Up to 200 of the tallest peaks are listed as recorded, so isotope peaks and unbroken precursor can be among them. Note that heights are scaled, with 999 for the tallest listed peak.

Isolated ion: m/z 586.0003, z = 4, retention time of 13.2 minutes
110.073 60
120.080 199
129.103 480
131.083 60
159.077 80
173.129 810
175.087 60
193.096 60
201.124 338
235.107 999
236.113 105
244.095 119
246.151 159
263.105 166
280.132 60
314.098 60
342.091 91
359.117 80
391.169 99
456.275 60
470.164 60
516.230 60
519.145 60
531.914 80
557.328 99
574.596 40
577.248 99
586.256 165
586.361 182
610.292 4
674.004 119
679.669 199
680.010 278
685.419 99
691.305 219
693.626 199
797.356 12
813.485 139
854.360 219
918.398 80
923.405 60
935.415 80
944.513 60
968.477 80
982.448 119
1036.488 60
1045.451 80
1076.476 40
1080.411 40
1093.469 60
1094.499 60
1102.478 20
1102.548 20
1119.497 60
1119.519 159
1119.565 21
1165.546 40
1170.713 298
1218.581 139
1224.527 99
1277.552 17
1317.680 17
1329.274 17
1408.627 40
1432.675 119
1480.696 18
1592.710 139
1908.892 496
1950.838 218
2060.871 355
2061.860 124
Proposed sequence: DFQDDQC(+57.02)DVVHKYNSDEAR 99%
Calculated mass: 2339.9713 Da
Precursor error: +0.3 ppm
Backbone bonds with an ion: 13 of 18
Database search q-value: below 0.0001
Measured neutral mass: 2339.972 Da
Order not shown by the fragments: D1-F2, D5-Q6, S15-E17, A18-R19
Peak assignments:
ion	m/z
y(2) +AR	246.151
y(5) +SDE	577.248
y(6) +N	691.305
y(7) +Y	854.360
y(8) +K	982.448
y(9) +H	1119.519
y(10) +V	1218.581
y(11) +V	1317.680
y(12) +D	1432.675
y(13) +C(+57.02)	1592.710
y(15)(2+) +DQ	918.398
y(16) +D	1950.838
y(17)(3+) +Q	693.626
b(2) +DF	263.105
b(3) +Q	391.169
y(5)-H2O(2+)	280.132
y(9)-NH3	1102.478
y(17)-H2O	2060.871
a(2)	235.107
internal QDD	359.117
internal DDQC(+57.02)	519.145
H immonium	110.073
F immonium	120.080
a(2) isotope	236.113
y(17)-H2O isotope	2061.860

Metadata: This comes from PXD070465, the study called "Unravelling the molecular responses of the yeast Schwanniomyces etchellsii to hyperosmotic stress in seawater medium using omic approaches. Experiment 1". Experimental condition: organism: Schwanniomyces etchellsii; strain: CECT 11406; material: yeast cells. Enzyme: trypsin. Run on TripleTOF 6600+.